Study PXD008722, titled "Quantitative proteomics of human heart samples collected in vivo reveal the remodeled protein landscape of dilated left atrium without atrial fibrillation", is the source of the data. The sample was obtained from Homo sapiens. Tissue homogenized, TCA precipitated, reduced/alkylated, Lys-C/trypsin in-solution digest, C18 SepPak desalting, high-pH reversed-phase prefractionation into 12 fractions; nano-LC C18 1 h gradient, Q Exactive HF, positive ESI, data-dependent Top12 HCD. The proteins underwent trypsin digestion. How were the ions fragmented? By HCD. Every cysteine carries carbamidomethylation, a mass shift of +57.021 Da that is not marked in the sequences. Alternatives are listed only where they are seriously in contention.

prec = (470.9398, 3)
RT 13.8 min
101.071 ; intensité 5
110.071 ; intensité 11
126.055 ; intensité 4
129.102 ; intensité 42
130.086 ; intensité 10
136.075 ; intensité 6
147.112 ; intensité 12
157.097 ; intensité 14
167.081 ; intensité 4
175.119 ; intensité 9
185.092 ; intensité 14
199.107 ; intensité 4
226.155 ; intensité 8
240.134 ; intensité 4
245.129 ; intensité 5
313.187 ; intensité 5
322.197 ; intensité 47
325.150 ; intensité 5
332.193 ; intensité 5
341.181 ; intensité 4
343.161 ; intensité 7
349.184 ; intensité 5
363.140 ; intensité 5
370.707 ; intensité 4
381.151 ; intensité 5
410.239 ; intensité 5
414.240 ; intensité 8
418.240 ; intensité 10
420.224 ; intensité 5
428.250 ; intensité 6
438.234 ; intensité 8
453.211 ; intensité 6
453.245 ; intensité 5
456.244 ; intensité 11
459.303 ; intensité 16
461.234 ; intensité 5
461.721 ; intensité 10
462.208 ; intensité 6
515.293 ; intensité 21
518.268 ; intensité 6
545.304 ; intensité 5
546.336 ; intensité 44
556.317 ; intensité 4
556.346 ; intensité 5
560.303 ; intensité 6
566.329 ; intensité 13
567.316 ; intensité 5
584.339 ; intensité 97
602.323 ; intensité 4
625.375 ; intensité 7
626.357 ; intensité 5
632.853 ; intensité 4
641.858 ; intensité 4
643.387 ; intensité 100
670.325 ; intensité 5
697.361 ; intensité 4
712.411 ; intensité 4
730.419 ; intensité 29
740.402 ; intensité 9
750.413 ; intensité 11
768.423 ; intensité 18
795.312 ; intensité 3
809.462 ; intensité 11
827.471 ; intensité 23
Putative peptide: KPTGSLPSPSGVRK [near certain, 99%]
Modifications: none
Formula: C61H107N19O19
Precursor error: -1.1 ppm
Matched intensity: 75%
Cleavages seen: 8 of 13
From protein: Echinoderm microtubule-associated protein-like 1 (EML1, O00423)
Location: 106-119
Protein's organism: Homo sapiens
Measured neutral mass: 1409.798 Da
What each peak is:
| m/z | ion |
|---|---|
| 643.39 | y6 |
| 584.34 | b6 |
| 322.20 | y6(2+) |
| 546.34 | y5 |
| 129.10 | y1-18 |
| 730.42 | y7 |
| 827.47 | y8 |
| 768.42 | b8 |
| 459.30 | y4 |
| 157.10 | int. GV |
| 185.09 | int. PS |
| 566.33 | b6-18 |
| 147.11 | y1 |
| 750.41 | b8-18 |
| 456.24 | int. PTGSL |
| 809.46 | y8-18 |
| 130.09 | y1-17 |
| 414.24 | y8(2+) |
| 226.16 | b2 |
| 343.16 | int. PTGS |
| 625.38 | y6-18 |
| 556.35 | a6 |
| 567.32 | b6-17 |
| 626.36 | y6-17 |
| 332.19 | b7-18(2+) |
| 453.25 | b5-18 |
| 199.11 | int. PT |
| 167.08 | int. PS-18 |
| 712.41 | y7-18 |
| 341.18 | int. PSGV |
| 632.85 | b13(2+) |
| 641.86 | y13(2+) |